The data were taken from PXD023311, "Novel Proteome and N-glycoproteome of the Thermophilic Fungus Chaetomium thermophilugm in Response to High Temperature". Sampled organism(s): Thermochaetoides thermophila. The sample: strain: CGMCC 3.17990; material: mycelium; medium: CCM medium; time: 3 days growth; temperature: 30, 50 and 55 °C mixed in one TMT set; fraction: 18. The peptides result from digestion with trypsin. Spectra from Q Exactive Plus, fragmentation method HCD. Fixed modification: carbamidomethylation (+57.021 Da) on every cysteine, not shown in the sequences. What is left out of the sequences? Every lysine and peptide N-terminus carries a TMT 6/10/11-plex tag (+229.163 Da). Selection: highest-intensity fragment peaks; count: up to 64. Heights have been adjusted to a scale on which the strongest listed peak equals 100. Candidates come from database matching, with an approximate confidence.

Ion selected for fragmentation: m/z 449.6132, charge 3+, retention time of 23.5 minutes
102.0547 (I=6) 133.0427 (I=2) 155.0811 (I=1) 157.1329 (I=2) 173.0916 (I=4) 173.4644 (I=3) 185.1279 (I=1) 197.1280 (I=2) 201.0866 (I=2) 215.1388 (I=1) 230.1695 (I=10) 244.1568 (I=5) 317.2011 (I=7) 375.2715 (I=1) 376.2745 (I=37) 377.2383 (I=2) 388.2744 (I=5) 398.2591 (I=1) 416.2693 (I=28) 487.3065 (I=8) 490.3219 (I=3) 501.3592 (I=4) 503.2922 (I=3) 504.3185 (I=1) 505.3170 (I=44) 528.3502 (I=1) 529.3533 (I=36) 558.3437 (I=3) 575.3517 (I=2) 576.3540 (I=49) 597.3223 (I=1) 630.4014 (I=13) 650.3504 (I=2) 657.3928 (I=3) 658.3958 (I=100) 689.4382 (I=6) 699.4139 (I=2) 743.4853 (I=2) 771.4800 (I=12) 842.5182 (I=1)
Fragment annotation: y(1) = 376.2745 | y(2) = 505.3170 | y(3) = 576.3540 | y(4) = 689.4382 | b(1) = 317.2011 | b(2) = 416.2693 | b(3) = 529.3533 | b(4) = 658.3958 | b(5) = 771.4800 | b(6) = 842.5182 | y(2)-H2O = 487.3065 | y(2)-H2O++ = 244.1568 | y(3)-H2O = 558.3437 | b(2)-H2O = 398.2591 | a(2) = 388.2744 | a(3) = 501.3592 | a(4) = 630.4014 | a(5) = 743.4853 | internal IA-CO = 157.1329 | internal AE-CO = 173.0916 | internal IA = 185.1279 | internal AE = 201.0866 | imm(E) = 102.0547 | intact tag = 230.1695
Shortlist: {"SVLEIAEK": 0.99}
Mods: only the fixed ones; Matched intensity: 93%; Backbone bonds with an ion: 7 of 7; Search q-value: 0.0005; Protein: Twinfilin (CTHT_0021560, G0S3K3); Residues: 282-289; Species: Chaetomium thermophilum